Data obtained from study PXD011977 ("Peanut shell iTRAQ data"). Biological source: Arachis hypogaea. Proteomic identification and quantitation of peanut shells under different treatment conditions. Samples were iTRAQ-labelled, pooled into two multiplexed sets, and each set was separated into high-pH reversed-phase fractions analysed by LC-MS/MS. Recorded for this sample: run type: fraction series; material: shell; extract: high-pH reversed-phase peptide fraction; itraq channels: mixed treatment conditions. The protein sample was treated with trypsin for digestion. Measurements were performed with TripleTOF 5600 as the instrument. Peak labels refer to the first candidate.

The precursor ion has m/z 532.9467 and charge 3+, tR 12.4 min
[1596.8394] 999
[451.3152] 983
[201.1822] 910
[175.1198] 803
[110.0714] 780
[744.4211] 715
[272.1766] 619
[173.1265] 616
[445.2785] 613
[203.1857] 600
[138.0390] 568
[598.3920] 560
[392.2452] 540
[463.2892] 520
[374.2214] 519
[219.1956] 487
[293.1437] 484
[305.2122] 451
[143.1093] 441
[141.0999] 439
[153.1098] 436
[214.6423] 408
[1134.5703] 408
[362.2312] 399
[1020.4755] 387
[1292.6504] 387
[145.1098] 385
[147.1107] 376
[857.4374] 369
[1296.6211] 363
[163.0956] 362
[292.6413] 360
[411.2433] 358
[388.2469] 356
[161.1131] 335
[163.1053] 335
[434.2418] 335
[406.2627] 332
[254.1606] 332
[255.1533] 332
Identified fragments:
- 175.12: y(1)
- 272.18: y(2)
- 445.28: b(2)-H2O
- 392.25: b(1)
- 463.29: b(2)
- 305.21: whole tag
- 214.64: y(3)^2
- 1134.57: y(9)
- 1020.48: y(8)-NH3
- 857.44: y(7)-NH3
- 411.24: y(3)-NH3
- 254.16: y(2)-H2O
Ranked matches:
1. (+304.21)-SAPYSMIDRPR | 0.99
Mods: an iTRAQ 8-plex tag on the N-terminus
Theoretical neutral mass: 1595.8397 Da
Mass error: -13.4 ppm
Backbone bonds with an ion: 5 of 10
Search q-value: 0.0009
Measured neutral mass: 1595.818 Da
Residues whose order the peaks leave open: P3-D8